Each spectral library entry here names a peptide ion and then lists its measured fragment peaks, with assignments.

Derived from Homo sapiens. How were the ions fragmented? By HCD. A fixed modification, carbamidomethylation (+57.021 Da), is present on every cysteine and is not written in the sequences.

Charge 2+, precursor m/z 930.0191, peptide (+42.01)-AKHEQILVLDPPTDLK
1599.834=15 b(14)+
1480.825=10 y(13)+
1352.783=31
1351.802=14 y(12)+
1234.078=11
1223.722=19 y(11)+
1189.659=467 b(10)+
1110.647=54 y(10)+
1076.615=14
1074.631=64 b(9)+
1053.179=10
997.555=37 y(9)+
961.546=89 b(8)+
948.524=15
922.422=11
921.016=10 parent-H2O++
920.479=12
898.493=57 y(8)+
862.478=75 b(7)+
857.467=28
856.968=10 b(15)++
826.962=69
809.449=91 y(14)++
800.424=16 b(14)++
791.414=10 b(14)-H2O++
785.409=44 y(7)+
749.392=109 b(6)+
721.399=14 a(6)+
696.886=84
670.377=1000 y(6)+
652.366=11 y(6)-H2O+
636.314=39 b(5)+
603.050=11
573.326=12 y(5)+
542.285=16
524.274=15 internal PPTDL
508.254=65 b(4)+
411.190=34 internal DPPT
379.211=14 b(3)+
361.198=55 b(3)-H2O+
263.139=14
260.197=87 y(2)+
231.125=28
224.278=18
181.098=10
147.113=33 y(1)+
136.076=11
129.103=46 y(1)-H2O+
110.072=13 imm H
Estimated probability: 0.99

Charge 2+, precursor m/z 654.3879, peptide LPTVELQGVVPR
1194.683=270 y(11)+
1107.608=113
1097.630=1000 y(10)+
1079.628=72 y(10)-H2O+
997.956=35
996.583=633 y(9)+
994.528=43
975.597=43
897.514=920 y(8)+
879.506=81 y(8)-H2O+
824.452=41
768.471=603 y(7)+
668.363=36 internal PTVELQ
638.363=45 y(6)-NH3+
637.384=35
597.846=213 y(11)++
541.225=39
540.303=111 b(5)+
527.329=435 y(5)+
527.283=37
512.309=65 a(5)+
499.289=48
470.309=38 y(4)+
428.214=75 internal ELQG
427.218=270 internal PTVE
411.260=48 b(4)+
409.208=39
399.223=67
393.249=42 b(4)-H2O+
383.265=48 a(4)+
371.240=124 y(3)+
330.165=65 internal TVE
321.156=60
312.192=199 b(3)+
312.155=36 internal TVE-H2O
298.175=79 internal PTV
295.176=55
294.181=100 b(3)-H2O+
280.165=167 internal PTV-H2O
272.172=235 y(2)+
268.165=47
256.165=35 internal GVV
255.145=135 y(2)-NH3+
248.160=69
229.118=42 internal VE
215.138=55
212.139=46
211.144=188 b(2)+
201.123=118 internal TV
199.108=217 internal PT
185.128=71
183.149=234 a(2)+
183.112=38 internal TV-H2O
181.097=228 internal PT-H2O
175.119=186 y(1)+
173.128=110 internal TV-CO
171.113=179 internal PT-CO
157.133=78
147.113=96
136.076=85
130.086=81
129.102=174
120.080=136
110.071=58
Estimated probability: 0.99

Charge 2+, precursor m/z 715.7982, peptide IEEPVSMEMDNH
1188.457=71 y(10)+
1170.443=52 y(10)-H2O+
1160.622=52
1087.509=56
1059.421=372 y(9)+
1042.398=68 y(9)-NH3+
991.470=56
962.361=58 y(8)+
893.986=52
891.987=52
883.443=57
876.445=51
863.298=320 y(7)+
776.263=99 y(6)+
770.355=248
711.695=64
711.357=60
707.317=120
656.368=53
645.227=130 y(5)+
637.333=60
598.820=112
596.660=100
596.328=64
595.327=59
594.990=81
594.658=71
530.216=252 y(9)++
516.185=101 y(4)+
474.186=93
392.180=70
385.144=68 y(3)+
372.175=187 b(3)+
368.146=91
348.191=278
311.122=103
299.138=78
284.160=56 internal PVS
279.134=207
279.097=114
277.154=97
270.121=103 y(2)+
259.092=141 internal EE
249.159=104
243.133=1000 b(2)+
235.107=337
215.139=645 a(2)+
213.087=63
207.112=115
201.123=95
201.087=56
197.128=201 internal PV
185.128=74
175.119=55
173.128=53
169.133=195 internal PV-CO
156.076=103 y(1)+
155.127=93
137.116=166
136.076=609
120.081=163
110.071=177 imm H
102.055=180 imm E
101.071=94
Estimated probability: 0.99

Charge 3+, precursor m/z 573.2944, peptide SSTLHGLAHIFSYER
1261.797=42
1192.619=59 y(10)+
1022.521=45
977.306=41
927.614=36
874.790=38
867.083=36
814.415=375 y(6)+
767.405=217 b(8)+
701.326=1000 y(5)+
696.363=48
554.260=350 y(4)+
526.265=40 b(5)+
516.273=51
498.267=42 a(5)+
492.294=47
489.274=42
467.228=39 y(3)+
451.216=62
451.157=120
423.339=35
379.210=191 internal HGLA
368.016=28
351.218=36
328.053=30
318.182=52
308.172=75 internal LHG
298.382=29
290.162=139
287.136=53 y(2)-NH3+
258.109=207 b(3)-H2O+
251.150=77 internal LH
251.105=28 internal SY
240.098=73
233.165=58
223.156=75 internal LH-CO
219.114=220
209.104=35 internal AH
195.088=134 internal HG
192.076=28
191.118=309
187.144=39
181.109=39 internal AH-CO
175.120=309 y(1)+
175.072=35 b(2)+
171.113=42 internal GL
170.293=25
168.574=25
167.267=22
160.989=22
158.093=33 y(1)-NH3+
157.133=32
150.067=23
147.114=42
147.077=70 a(2)+
143.118=33 internal GL-CO
136.076=122 imm Y
129.066=138
122.072=27
120.088=24
120.081=399 imm F
112.796=32
112.789=23
110.072=904 imm H
Estimated probability: 0.99